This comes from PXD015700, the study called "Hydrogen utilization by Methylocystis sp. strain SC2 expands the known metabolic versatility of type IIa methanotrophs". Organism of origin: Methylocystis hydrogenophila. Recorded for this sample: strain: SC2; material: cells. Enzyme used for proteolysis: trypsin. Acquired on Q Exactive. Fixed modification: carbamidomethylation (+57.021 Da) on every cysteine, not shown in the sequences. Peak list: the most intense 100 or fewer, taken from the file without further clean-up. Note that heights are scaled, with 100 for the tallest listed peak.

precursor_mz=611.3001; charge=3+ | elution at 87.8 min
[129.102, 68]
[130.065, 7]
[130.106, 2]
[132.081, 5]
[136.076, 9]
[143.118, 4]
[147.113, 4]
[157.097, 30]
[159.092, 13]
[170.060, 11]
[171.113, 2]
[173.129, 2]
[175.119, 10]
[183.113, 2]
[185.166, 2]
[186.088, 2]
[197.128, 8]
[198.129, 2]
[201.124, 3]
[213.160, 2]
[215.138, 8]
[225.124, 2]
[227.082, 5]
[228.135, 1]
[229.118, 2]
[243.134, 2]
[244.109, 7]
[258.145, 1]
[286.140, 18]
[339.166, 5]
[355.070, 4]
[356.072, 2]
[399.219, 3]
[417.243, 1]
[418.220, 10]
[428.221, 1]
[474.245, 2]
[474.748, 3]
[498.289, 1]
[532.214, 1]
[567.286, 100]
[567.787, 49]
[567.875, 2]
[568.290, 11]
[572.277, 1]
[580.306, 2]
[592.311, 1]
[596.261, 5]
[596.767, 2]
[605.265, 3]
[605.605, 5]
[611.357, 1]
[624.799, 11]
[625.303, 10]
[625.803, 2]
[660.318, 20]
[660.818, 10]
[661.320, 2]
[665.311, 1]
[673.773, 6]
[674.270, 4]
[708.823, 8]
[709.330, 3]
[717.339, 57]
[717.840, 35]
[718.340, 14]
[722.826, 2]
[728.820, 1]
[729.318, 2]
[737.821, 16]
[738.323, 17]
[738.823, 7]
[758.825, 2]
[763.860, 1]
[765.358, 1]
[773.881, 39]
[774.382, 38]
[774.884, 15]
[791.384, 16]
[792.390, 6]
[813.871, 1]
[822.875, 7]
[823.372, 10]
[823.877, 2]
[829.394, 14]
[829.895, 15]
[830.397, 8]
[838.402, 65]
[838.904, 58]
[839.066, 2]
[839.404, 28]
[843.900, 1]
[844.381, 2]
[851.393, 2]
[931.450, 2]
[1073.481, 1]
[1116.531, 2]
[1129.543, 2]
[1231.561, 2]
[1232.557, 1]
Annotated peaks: -
Ranking: unassigned